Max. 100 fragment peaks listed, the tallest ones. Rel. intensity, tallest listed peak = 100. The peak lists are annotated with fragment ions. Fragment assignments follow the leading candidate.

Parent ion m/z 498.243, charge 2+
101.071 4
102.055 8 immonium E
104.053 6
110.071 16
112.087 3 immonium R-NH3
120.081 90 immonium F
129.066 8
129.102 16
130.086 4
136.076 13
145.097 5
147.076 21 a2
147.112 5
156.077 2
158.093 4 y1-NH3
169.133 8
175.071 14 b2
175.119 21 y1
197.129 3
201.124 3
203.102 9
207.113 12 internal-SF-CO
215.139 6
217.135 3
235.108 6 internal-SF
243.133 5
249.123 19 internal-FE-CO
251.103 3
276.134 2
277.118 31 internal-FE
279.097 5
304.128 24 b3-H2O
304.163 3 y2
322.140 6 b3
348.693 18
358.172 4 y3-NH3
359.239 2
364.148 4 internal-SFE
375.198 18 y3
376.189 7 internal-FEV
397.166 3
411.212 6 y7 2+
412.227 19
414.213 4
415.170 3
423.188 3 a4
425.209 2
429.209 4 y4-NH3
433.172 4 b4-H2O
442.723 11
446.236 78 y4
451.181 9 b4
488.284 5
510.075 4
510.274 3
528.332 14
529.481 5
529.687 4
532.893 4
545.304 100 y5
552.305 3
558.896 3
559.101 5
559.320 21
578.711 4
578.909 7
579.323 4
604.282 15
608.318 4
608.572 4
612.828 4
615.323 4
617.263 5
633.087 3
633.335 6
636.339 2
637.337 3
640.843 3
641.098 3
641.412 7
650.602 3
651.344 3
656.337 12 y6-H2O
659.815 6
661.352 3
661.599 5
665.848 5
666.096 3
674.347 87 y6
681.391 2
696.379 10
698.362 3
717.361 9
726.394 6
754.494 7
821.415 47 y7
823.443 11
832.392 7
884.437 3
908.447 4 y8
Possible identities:
* SSFEVAAER	0.99
Mods: none
Backbone bonds with an ion: 8 of 8
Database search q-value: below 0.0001
Protein match: Aspartate carbamoyltransferase catalytic subunit (pyrB, B2ULR3)
Location: 61-69
Protein's organism: Akkermansia muciniphila
Observed mass: 994.471 Da
Order taken from the database: none

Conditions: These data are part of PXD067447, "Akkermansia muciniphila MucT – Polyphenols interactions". Sample from Akkermansia muciniphila ATCC BAA-835. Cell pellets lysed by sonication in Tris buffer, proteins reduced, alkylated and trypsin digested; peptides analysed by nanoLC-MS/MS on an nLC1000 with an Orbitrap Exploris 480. Proteolysis: trypsin. Fragmentation by HCD; spectra measured on Orbitrap Exploris 480.